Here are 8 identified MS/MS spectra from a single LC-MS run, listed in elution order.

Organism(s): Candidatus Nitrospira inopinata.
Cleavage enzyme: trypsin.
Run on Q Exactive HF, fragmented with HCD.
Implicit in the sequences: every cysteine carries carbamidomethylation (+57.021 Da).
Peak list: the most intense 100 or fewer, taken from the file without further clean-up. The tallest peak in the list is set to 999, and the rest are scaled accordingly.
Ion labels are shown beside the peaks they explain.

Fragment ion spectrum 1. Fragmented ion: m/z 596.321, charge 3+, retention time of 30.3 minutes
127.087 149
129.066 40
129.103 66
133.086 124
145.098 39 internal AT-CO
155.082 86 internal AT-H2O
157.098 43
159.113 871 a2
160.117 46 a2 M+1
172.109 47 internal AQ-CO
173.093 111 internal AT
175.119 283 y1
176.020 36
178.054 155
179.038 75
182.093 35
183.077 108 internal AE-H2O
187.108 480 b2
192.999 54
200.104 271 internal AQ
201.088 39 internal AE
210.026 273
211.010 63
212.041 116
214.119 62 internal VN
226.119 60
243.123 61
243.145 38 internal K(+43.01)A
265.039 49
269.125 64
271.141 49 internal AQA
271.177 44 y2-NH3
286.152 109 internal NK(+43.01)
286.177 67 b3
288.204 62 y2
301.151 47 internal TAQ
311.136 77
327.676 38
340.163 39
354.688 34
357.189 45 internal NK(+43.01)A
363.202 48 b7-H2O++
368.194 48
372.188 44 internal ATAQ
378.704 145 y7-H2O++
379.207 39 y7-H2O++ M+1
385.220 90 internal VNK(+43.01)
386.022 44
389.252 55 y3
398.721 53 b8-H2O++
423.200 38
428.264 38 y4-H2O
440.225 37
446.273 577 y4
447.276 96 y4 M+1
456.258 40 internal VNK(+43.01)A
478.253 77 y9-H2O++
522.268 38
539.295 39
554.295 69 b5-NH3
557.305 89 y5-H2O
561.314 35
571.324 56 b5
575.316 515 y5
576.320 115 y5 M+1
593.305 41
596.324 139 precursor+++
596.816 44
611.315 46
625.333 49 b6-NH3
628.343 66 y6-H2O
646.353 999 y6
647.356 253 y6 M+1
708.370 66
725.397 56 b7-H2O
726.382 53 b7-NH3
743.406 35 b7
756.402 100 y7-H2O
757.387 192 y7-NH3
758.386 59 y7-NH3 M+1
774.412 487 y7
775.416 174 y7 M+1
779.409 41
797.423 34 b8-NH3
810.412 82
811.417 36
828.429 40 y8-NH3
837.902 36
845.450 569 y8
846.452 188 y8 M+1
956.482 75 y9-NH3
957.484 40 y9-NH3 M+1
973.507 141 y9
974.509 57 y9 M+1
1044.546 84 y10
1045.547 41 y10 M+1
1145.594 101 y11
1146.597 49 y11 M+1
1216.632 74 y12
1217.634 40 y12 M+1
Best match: SVVNK(+43.01)ATAQAQAEGTIR
Est. probability: 90%
Explained intensity: 80% | Taxon: Candidatus Nitrospira

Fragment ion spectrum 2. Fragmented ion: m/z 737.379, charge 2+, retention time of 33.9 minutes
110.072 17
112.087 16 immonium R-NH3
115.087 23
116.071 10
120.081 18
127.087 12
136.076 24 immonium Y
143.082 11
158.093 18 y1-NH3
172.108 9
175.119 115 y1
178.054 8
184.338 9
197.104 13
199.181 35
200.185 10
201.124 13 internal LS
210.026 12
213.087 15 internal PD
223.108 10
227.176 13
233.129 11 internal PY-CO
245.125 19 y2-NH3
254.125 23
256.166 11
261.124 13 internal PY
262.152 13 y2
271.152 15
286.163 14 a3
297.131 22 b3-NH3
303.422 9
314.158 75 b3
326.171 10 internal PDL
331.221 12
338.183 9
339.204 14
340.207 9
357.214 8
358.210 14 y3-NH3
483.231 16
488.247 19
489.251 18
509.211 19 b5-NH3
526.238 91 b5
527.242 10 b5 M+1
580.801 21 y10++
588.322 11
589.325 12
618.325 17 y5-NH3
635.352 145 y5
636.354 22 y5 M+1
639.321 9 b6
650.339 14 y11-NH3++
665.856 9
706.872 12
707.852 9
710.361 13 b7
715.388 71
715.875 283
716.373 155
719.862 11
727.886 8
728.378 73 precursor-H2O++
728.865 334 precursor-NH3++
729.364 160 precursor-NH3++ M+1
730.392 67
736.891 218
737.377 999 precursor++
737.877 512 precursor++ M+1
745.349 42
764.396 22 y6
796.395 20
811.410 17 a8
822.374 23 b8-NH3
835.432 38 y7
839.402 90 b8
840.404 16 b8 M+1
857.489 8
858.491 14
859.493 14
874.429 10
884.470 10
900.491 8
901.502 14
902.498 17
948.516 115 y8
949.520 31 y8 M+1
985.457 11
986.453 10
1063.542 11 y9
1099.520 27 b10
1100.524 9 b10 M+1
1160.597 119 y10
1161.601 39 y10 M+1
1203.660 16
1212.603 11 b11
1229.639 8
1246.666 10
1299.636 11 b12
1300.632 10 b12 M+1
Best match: (+43.01)-GGRPDLAEPYLSR
Est. probability: 85%
Explained intensity: 70% | Taxon: Candidatus Nitrospira

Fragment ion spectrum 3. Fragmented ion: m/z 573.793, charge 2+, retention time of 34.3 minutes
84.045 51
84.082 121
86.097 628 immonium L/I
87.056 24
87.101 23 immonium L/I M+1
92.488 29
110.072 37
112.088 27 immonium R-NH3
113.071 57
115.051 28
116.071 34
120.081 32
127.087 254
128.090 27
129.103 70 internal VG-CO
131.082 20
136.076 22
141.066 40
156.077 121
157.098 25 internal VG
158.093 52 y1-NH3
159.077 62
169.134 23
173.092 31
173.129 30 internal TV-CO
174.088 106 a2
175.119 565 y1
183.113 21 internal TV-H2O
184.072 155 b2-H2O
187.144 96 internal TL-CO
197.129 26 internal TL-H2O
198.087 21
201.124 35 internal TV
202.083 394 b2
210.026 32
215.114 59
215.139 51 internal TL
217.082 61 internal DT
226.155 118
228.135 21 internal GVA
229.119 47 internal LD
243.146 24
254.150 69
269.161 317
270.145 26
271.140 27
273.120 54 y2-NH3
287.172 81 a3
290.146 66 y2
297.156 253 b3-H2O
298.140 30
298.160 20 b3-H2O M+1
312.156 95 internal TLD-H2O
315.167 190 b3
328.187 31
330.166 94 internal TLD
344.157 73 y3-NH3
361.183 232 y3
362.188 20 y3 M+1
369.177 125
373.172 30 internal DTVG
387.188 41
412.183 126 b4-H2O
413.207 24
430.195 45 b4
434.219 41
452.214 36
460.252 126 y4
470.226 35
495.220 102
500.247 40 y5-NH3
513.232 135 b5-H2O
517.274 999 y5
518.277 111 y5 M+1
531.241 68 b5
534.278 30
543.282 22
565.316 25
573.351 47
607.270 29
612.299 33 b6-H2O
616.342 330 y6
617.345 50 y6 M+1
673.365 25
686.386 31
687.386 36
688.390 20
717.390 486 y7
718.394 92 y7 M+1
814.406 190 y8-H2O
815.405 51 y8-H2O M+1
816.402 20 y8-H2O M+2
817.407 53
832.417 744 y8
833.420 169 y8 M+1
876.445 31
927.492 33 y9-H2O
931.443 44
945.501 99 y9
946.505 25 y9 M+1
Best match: (+43.01)-GTLDTVGVADR
Est. probability: 85%
Explained intensity: 75% | Taxon: Candidatus Nitrospira

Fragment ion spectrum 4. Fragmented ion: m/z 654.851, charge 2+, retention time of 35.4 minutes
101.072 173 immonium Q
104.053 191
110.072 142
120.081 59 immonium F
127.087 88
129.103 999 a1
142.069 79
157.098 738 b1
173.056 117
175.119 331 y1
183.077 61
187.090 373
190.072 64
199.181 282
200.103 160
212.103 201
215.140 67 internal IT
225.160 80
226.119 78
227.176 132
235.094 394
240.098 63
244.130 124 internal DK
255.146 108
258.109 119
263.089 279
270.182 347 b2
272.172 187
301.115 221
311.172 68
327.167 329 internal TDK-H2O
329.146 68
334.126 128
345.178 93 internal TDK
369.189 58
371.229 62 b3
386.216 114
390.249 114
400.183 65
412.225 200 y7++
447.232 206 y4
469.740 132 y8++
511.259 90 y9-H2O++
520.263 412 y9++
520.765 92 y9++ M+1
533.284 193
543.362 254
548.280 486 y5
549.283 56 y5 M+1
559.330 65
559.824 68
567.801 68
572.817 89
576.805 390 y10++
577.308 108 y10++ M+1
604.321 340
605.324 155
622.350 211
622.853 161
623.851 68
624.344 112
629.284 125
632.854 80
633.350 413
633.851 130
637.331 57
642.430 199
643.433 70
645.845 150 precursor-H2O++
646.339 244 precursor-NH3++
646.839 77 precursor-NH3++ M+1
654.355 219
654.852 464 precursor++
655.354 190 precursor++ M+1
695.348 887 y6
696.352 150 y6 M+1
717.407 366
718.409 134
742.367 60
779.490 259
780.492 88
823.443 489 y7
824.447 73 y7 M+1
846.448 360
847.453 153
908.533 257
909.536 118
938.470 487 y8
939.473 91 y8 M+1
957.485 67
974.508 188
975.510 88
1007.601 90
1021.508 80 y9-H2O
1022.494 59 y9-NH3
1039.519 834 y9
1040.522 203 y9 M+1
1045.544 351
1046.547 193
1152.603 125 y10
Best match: (+43.01)-IITDKFTGQSR
Est. probability: 90%
Explained intensity: 51%

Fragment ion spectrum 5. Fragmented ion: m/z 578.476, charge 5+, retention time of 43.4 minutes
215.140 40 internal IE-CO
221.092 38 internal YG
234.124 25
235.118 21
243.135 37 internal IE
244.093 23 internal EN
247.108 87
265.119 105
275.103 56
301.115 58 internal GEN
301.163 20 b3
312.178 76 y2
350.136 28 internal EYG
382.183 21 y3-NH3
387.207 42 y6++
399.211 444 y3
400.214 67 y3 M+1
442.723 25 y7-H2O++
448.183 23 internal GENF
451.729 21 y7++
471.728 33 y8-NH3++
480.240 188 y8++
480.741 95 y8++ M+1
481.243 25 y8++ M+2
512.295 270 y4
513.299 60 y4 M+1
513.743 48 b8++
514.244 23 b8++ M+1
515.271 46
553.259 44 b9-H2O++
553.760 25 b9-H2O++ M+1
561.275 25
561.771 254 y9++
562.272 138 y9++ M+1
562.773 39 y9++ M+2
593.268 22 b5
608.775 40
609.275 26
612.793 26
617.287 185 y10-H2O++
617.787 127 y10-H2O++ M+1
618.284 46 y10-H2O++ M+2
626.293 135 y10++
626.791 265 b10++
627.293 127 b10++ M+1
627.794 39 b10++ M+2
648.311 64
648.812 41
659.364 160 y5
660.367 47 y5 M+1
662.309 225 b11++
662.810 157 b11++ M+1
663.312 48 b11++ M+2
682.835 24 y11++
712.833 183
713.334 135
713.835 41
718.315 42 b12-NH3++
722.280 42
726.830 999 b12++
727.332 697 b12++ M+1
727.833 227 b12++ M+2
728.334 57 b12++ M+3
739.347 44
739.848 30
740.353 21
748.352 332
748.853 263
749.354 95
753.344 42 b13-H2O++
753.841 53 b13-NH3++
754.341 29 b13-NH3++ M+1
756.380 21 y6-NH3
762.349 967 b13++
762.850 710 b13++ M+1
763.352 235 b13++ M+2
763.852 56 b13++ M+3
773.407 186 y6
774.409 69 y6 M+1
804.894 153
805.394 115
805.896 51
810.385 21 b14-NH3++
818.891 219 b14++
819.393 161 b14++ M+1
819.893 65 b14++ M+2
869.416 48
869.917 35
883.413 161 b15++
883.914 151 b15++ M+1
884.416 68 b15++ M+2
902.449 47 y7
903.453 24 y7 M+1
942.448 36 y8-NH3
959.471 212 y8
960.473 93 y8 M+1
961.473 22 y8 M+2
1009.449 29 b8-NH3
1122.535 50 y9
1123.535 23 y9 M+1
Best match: SGRYENYRPEAEAIEYGENFISHR as its M+1 isotope
Est. probability: 99%
Explained intensity: 82% | Taxon: Candidatus Nitrospira

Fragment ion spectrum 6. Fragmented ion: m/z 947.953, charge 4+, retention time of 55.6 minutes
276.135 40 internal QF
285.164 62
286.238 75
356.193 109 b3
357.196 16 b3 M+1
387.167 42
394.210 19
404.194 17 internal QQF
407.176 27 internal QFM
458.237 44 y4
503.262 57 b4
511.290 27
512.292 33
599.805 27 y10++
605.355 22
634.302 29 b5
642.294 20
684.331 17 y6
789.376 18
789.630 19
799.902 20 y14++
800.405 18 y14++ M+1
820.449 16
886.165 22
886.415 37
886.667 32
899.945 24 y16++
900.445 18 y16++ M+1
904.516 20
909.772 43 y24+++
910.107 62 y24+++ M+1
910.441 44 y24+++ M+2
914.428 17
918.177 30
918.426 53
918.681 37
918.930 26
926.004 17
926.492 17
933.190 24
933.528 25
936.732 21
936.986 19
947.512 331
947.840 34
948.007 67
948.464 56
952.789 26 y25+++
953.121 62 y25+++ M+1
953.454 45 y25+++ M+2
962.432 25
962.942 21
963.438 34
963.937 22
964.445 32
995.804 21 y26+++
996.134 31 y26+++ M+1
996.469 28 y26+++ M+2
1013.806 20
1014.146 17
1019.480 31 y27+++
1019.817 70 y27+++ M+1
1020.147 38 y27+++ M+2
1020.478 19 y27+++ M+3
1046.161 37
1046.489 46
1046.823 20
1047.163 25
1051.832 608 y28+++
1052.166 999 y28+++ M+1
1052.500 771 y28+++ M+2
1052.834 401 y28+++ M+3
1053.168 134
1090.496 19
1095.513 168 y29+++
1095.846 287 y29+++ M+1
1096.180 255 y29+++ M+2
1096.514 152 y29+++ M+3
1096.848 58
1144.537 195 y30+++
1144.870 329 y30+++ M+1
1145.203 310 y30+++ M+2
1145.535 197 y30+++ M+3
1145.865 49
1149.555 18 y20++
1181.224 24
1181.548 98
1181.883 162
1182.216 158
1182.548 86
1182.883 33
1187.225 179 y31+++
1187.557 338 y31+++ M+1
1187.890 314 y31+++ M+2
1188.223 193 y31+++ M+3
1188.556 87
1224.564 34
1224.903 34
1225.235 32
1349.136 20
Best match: VQQFMPAEEGSERLQEEAETIGEMVQRPEGREP as its M+2 isotope
Est. probability: 99%
Explained intensity: 72% | Taxon: Candidatus Nitrospira

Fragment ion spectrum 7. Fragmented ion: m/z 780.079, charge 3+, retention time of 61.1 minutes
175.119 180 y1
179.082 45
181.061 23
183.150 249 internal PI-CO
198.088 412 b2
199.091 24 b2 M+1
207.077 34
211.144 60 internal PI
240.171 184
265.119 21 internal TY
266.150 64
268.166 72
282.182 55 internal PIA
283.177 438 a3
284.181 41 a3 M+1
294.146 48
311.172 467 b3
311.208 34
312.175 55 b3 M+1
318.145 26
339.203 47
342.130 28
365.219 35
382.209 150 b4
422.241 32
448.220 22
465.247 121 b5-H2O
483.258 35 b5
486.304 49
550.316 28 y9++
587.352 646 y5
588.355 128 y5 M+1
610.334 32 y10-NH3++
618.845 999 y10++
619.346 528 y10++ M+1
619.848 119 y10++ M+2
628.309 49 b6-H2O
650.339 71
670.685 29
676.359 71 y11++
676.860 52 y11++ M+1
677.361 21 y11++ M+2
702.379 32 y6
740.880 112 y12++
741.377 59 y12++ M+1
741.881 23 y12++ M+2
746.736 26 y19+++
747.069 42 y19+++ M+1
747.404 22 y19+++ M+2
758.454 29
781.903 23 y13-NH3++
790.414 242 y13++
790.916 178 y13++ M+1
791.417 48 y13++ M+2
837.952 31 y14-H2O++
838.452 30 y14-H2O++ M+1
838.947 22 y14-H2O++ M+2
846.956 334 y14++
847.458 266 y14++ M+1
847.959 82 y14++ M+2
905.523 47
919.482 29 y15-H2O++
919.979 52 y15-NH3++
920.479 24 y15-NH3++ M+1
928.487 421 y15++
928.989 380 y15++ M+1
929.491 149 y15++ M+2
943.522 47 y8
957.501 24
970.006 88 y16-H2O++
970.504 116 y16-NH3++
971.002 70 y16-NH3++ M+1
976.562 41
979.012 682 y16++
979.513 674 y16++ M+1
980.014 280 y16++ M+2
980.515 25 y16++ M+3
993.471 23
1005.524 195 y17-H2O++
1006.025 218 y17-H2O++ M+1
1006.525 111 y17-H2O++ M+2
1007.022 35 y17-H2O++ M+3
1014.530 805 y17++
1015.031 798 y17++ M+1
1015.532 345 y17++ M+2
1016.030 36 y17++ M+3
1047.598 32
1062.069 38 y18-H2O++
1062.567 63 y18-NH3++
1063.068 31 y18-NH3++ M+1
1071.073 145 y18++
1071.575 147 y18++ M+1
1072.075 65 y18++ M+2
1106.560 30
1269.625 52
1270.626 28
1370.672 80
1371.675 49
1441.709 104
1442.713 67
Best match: (+43.01)-GPIATYLVEDHRQLDGLLER
Est. probability: 85%
Explained intensity: 90% | Taxon: Candidatus Nitrospira

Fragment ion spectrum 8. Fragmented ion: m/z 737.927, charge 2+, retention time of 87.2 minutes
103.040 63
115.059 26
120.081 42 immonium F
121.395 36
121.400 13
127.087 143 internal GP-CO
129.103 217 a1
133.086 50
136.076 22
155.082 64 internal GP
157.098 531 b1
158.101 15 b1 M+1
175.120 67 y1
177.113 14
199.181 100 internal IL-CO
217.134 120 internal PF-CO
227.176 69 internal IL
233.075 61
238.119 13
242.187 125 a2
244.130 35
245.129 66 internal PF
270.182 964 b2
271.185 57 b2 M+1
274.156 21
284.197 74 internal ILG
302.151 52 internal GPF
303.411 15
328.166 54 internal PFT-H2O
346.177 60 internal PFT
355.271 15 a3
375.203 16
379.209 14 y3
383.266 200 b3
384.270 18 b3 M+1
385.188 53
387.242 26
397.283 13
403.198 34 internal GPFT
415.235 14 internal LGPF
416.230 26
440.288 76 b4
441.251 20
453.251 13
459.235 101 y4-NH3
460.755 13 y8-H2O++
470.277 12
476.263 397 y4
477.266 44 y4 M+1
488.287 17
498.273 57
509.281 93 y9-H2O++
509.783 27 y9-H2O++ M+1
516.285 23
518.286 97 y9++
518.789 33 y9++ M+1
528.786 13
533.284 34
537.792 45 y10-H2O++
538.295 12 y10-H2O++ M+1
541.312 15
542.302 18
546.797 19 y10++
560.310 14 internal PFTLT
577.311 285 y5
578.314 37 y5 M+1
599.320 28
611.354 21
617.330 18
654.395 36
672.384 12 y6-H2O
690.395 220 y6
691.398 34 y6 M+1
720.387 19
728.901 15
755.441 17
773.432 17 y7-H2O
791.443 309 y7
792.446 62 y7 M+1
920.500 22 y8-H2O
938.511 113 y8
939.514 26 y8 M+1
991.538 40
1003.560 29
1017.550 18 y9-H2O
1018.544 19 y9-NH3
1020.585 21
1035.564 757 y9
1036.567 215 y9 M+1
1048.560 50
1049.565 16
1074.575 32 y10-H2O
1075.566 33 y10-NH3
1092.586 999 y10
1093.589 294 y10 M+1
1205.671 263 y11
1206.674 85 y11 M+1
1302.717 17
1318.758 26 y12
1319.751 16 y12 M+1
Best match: (+43.01)-LILGPFTLTPGFR
Est. probability: 90%
Explained intensity: 88% | Taxon: Candidatus Nitrospira